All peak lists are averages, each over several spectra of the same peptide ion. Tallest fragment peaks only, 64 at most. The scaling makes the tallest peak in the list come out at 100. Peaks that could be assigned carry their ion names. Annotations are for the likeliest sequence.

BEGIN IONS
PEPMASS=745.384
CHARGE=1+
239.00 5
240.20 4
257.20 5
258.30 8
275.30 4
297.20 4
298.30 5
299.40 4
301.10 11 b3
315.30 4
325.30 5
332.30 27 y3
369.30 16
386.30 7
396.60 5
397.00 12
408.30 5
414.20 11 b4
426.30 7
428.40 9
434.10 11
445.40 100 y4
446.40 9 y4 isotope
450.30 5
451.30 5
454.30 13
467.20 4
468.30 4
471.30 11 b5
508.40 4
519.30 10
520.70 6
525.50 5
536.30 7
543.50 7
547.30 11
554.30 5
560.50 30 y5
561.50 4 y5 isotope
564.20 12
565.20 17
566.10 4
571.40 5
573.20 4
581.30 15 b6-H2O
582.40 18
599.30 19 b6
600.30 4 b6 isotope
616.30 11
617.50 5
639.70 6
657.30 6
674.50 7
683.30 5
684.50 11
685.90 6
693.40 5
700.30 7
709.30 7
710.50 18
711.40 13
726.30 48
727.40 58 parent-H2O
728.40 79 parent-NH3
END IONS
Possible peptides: {"ANDLGQK": "confident"}
Molecular formula: C30H52N10O12
Calculated monoisotopic mass: 744.3766 Da
Protein: 4-aminobutyrate aminotransferase GabT (gabT, P22256)
Protein positions: 324-330
Residues whose order the peaks leave open: A1-N2

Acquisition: The biological material was derived from Escherichia coli. Note that fragmentation was by CID. MS2 resolution: low (0.5 m/z tolerance).